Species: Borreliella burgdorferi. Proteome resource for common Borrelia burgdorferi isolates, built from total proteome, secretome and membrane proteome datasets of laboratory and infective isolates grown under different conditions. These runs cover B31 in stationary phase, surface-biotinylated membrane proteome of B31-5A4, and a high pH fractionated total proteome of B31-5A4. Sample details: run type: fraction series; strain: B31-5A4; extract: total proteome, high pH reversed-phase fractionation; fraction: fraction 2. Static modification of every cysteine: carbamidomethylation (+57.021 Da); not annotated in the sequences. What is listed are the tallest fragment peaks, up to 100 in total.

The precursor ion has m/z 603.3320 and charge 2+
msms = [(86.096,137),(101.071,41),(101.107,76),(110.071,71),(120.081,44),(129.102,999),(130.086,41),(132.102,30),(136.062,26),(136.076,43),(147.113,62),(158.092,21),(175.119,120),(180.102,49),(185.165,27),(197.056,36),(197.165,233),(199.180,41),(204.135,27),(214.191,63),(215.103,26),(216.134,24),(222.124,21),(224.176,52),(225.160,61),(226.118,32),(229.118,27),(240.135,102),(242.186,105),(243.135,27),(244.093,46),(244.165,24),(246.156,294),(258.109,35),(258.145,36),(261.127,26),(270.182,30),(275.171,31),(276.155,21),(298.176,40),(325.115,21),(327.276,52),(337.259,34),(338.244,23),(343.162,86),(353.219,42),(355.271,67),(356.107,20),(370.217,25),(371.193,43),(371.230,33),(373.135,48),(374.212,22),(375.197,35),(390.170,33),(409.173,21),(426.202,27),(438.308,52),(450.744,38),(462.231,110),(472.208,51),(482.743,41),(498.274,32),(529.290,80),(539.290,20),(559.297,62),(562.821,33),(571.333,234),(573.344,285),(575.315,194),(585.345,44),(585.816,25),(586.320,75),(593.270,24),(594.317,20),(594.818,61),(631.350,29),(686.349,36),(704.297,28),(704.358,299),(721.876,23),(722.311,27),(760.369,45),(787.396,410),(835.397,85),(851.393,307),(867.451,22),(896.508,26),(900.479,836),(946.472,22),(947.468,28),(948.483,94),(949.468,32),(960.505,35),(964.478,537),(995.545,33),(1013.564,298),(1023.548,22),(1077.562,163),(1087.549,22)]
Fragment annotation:
| m/z | ion |
|---|---|
| 175.12 | y1 |
| 246.16 | y2 |
| 375.20 | y3 |
| 462.23 | y4 |
| 575.32 | y5 |
| 704.36 | y6 |
| 851.39 | y7 |
| 426.20 | y7++ |
| 964.48 | y8 |
| 482.74 | y8++ |
| 1077.56 | y9 |
| 539.29 | y9++ |
| 242.19 | b2 |
| 355.27 | b3 |
| 631.35 | b5 |
| 960.51 | b8 |
| 158.09 | y1-NH3 |
| 686.35 | y6-H2O |
| 787.40 | y7-CH4SO |
| 900.48 | y8-CH4SO |
| 946.47 | y8-H2O |
| 450.74 | y8-CH4SO++ |
| 1013.56 | y9-CH4SO |
| 224.18 | b2-H2O |
| 225.16 | b2-NH3 |
| 337.26 | b3-H2O |
| 338.24 | b3-NH3 |
| 438.31 | b4-CH4SO |
| 896.51 | b8-CH4SO |
| 101.11 | a1 |
| 214.19 | a2 |
| 327.28 | a3 |
| 571.33 | parent-CH4SO++ |
| 594.82 | parent-NH3++ |
| 374.21 | int. IIM[+15.9949] |
| 390.17 | int. IM[+15.9949]E |
| 86.10 | immonium L/I |
Possible sequences:
1) KIIM[+15.9949]ELSEAR (99%)
Chemical formula: C51H92N14O17S | Backbone bonds with an ion: 9 of 9 | Precursor neutral mass: 1204.649 Da | Order not fixed by the main ion series: none